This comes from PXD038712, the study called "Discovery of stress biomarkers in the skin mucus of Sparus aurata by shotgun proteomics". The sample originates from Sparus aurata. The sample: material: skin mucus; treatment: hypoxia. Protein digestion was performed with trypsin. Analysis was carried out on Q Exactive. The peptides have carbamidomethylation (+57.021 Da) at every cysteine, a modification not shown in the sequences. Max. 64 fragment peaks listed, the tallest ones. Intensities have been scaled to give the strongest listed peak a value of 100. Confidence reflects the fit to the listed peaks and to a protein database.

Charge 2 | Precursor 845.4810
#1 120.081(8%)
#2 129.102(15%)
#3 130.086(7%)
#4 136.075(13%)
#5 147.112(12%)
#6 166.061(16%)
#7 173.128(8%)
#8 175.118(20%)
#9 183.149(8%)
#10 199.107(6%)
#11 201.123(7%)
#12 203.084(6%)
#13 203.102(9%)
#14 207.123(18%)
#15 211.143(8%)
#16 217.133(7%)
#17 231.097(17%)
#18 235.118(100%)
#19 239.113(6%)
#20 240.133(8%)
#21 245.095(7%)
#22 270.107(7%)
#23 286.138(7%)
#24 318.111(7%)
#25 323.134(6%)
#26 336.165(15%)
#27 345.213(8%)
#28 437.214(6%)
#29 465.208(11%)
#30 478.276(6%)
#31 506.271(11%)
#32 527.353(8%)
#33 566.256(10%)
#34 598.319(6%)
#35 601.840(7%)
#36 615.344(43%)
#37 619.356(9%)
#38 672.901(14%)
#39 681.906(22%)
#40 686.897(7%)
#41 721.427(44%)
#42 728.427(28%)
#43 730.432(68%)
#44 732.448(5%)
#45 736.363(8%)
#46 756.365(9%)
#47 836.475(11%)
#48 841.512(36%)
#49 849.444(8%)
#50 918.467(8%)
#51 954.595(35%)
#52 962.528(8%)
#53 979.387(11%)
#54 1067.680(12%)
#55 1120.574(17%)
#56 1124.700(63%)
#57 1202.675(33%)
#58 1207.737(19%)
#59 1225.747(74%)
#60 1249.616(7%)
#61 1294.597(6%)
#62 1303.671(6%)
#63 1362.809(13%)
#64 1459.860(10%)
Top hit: TEPHTGLLLLPITER
Match confidence: very high, 99%
Molecular formula: C76H128N20O23 | Intensity explained: 73% | Cleavages seen: 10 of 14 | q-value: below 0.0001 | Organism: Sparus aurata
Annotated peaks:
- 175.118: y1 +R
- 615.344: y5
- 728.427: y6 +L
- 841.512: y7 +L
- 954.595: y8 +L
- 1067.680: y9 +L
- 1124.700: y10 +G
- 1225.747: y11 +T
- 1362.809: y12 +H
- 681.906: y12++
- 1459.860: y13 +P
- 730.432: y13++
- 231.097: b2 +TE
- 465.208: b4 +PH
- 566.256: b5 +T
- 736.363: b7 +GL
- 849.444: b8 +L
- 962.528: b9 +L
- 598.319: y5-NH3
- 1207.737: y11-H2O
- 672.901: y12-H2O++
- 721.427: y13-H2O++
- 203.102: a2
- 437.214: a4
- 836.475: precursor-H2O++
- 183.149: LP-CO internal
- 207.123: PH-CO internal
- 211.143: LP internal
- 235.118: PH internal
- 239.113: HT internal
- 336.165: PHT internal
- 506.271: PHTGL internal
- 619.356: PHTGLL internal